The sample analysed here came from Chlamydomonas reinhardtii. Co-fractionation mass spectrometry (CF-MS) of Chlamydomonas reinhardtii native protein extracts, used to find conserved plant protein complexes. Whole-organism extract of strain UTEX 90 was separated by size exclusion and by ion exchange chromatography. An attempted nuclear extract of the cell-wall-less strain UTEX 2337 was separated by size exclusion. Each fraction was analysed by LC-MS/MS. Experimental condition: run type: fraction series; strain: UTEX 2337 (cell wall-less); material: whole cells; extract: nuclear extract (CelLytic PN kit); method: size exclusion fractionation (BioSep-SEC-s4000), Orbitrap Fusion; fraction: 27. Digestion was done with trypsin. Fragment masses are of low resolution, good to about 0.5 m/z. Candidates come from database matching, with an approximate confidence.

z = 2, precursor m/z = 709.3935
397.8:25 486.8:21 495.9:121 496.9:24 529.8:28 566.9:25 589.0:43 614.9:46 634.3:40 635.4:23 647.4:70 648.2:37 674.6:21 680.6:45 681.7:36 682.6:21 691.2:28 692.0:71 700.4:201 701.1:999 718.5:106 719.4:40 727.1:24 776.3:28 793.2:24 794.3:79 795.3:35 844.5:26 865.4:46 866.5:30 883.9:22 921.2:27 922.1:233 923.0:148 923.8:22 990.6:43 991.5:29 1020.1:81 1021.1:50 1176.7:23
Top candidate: QLADSGKPYAIVR
Reliability: 90%
Modified residues: none
Formula: C63H104N18O19
Theoretical neutral mass: 1416.7725 Da
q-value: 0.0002
Source protein: Uncharacterized protein (CHLRE_02g081250v5, A0A2K3E0L8)
Residues: 237-249
Taxon: Chlamydomonas reinhardtii
Observed mass: 1416.772 Da
Residues whose order the peaks leave open: Q1-L2, A3-D4, S5-K7, P8-R13
Assignments:
mz,ion
495.9,y9^2
589.0,y11^2
718.5,y6
719.4,y6 13C
990.6,y9
991.5,y9 13C
1176.7,y11